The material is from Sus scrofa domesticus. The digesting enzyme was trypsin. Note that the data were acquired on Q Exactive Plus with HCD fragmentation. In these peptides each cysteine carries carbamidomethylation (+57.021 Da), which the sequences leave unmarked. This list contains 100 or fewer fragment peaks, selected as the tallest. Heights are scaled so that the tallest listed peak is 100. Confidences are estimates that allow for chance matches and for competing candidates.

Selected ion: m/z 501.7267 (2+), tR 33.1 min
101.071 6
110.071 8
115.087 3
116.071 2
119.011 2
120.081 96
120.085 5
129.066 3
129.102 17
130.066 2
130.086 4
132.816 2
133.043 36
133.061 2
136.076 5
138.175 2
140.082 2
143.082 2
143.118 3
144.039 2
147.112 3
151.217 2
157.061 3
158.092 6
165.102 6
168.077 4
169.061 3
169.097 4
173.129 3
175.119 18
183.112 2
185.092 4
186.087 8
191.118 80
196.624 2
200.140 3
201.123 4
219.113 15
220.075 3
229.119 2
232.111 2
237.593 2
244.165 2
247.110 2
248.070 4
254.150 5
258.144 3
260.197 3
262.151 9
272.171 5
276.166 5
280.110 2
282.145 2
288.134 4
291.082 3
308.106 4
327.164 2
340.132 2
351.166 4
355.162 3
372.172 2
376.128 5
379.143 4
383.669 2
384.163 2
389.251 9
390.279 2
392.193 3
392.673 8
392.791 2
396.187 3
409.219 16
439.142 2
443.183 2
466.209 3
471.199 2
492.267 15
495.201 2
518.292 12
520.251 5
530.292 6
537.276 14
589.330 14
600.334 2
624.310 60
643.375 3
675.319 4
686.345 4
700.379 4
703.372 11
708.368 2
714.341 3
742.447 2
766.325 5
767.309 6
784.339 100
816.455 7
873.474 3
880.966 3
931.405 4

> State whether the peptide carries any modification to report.
No, none.

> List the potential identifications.
AFCSQFSR (99%)

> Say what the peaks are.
[(784.339, "y6"), (120.081, "immonium F"), (191.118, "a2"), (624.310, "y5"), (133.043, "immonium C(cam)"), (175.119, "y1"), (409.219, "y3"), (219.113, "b2"), (537.276, "y4"), (262.151, "y2"), (392.673, "y6²⁺"), (101.071, "immonium Q"), (767.309, "y6-NH3"), (158.092, "y1-NH3"), (520.251, "y4-NH3"), (766.325, "y6-H2O"), (376.128, "internal CSQ"), (379.143, "b3"), (308.106, "internal FC"), (931.405, "y7"), (248.070, "internal CS"), (466.209, "y7²⁺"), (220.075, "internal CS-CO"), (392.193, "y3-NH3"), (384.163, "y6-NH3²⁺"), (280.110, "internal FC-CO"), (383.669, "y6-H2O²⁺")]

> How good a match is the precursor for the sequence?
That is an error of -0.1 ppm, since the calculated m/z is 501.7267.

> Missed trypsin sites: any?
Zero.

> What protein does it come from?
Glutamate receptor (GRIA3, A0A4X1W0Q9), residues 89 to 96 (not unique: other genes encoding it, 9).

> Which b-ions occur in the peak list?
b2 and b3.